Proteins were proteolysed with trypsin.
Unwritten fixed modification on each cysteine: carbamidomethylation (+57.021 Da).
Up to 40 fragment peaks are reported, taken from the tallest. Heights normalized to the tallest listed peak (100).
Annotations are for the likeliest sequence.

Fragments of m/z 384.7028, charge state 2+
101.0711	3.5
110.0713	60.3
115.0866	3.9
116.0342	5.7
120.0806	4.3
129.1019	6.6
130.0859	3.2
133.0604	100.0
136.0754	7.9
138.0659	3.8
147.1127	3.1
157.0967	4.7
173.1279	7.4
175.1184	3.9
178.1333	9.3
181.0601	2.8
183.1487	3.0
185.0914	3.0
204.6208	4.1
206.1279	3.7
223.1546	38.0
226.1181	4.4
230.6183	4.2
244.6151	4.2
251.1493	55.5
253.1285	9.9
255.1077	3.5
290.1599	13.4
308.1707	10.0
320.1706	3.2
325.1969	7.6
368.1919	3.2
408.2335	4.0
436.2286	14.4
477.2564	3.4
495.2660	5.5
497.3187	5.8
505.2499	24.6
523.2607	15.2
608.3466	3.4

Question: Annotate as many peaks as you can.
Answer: 133.0604 is y1 +N | 251.1493 is b2 +HL | 308.1707 is b3 +G | 436.2286 is b4 +Q | 523.2607 is b5 +S | 116.0342 is y1-NH3 | 290.1599 is b3-H2O | 505.2499 is b5-H2O | 253.1285 is b5-H2O²⁺ | 223.1546 is a2 | 408.2335 is a4 | 495.2660 is a5 | 101.0711 is immonium Q | 110.0713 is immonium H

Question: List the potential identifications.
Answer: HLGQSLN
Confidence: high, 95%
Lower-ranked matches: nothing close

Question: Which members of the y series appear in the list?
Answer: y1.

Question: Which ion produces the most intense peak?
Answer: m/z 133.0604, ion y1, the last residue (N), charge 1+.

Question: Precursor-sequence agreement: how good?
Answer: The mass error is -2.0 ppm, as the calculated m/z is 384.7036.